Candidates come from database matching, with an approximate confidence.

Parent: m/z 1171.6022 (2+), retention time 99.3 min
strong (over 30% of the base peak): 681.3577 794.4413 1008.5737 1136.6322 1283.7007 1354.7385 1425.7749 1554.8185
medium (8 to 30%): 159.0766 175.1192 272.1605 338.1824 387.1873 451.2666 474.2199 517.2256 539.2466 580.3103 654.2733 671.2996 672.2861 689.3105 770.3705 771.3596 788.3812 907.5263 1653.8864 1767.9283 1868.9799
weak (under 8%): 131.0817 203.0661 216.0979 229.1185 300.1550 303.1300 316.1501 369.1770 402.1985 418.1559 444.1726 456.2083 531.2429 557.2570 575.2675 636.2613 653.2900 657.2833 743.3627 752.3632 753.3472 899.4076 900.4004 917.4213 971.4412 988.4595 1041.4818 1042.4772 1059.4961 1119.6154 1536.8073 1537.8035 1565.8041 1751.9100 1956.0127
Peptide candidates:
  SALDSTNVEAAFQTILTEIYR: 99%
Modifications: none; Chemical formula: C103H164N26O36; Calculated monoisotopic mass: 2341.1802 Da; Explained intensity: 92%; Cleavages seen: 19 of 20; Protein's organism: Homo sapiens
Labelled peaks: [(175.1192, "y1"), (338.1824, "y2"), (451.2666, "y3"), (580.3103, "y4"), (681.3577, "y5"), (794.4413, "y6"), (907.5263, "y7"), (1008.5737, "y8"), (1136.6322, "y9"), (1283.7007, "y10"), (1354.7385, "y11"), (1425.7749, "y12"), (1554.8185, "y13"), (1653.8864, "y14"), (1767.9283, "y15"), (1868.9799, "y16"), (1956.0127, "y17"), (159.0766, "b2"), (272.1605, "b3"), (387.1873, "b4"), (474.2199, "b5"), (575.2675, "b6"), (689.3105, "b7"), (788.3812, "b8"), (917.4213, "b9"), (988.4595, "b10"), (1059.4961, "b11"), (1119.6154, "y9-NH3"), (1536.8073, "y13-H2O"), (1537.8035, "y13-NH3"), (369.1770, "b4-H2O"), (456.2083, "b5-H2O"), (557.2570, "b6-H2O"), (671.2996, "b7-H2O"), (672.2861, "b7-NH3"), (770.3705, "b8-H2O"), (771.3596, "b8-NH3"), (899.4076, "b9-H2O"), (900.4004, "b9-NH3"), (971.4412, "b10-NH3"), (1041.4818, "b11-H2O"), (1042.4772, "b11-NH3"), (131.0817, "a2"), (203.0661, "internal DS"), (216.0979, "internal TN"), (229.1185, "internal LD"), (300.1550, "internal ALD"), (303.1300, "internal STN"), (316.1501, "internal LDS"), (402.1985, "internal STNV"), (418.1559, "internal DSTN")]

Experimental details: The analysed material came from Homo sapiens. The sample: material: saliva; clinical group: healthy; fraction: 3. Fragmentation | HCD.